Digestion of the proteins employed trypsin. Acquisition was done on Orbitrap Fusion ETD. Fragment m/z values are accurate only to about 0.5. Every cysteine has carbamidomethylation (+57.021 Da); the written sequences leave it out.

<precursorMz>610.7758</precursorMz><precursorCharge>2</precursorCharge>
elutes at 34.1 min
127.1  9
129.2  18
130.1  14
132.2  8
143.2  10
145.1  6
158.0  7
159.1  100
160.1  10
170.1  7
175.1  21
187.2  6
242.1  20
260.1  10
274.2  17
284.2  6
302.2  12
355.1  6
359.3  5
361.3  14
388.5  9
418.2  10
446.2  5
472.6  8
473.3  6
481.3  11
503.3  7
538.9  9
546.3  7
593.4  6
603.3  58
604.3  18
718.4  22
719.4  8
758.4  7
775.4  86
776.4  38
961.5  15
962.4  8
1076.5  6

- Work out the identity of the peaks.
  imm(W): 159.1
y7: 775.4
y5: 603.3
y7 isotope: 776.4
y6: 718.4
y1: 175.1
b3-H2O: 242.1
y5 isotope: 604.3
y8: 961.5
y2: 361.3
y5++: 302.2
y8++: 481.3
a4: 418.2
b3: 260.1
b2-H2O: 127.1
y9++: 538.9
y7++: 388.5
y6 isotope: 719.4
y8 isotope: 962.4
y1-NH3: 158.0
b5: 503.3
y4: 546.3
y7-NH3: 758.4
y9: 1076.5
b2: 145.1
b4: 446.2

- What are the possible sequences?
  GSDWGDGGKWR
P(correct): 99%

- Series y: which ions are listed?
  y1, y2, y4, y5, y6, y7, y8 and y9.

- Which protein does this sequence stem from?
  SusD family protein (BB050_03292, A0AAC9GKM1, Flavobacterium anhuiense), residues 82 to 92; number of other genes with the same peptide: 2.

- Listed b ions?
  b2, b3, b4 and b5.

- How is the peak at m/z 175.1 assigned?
  mz=175.1; ion=y1; description=the last residue (R), charge 1+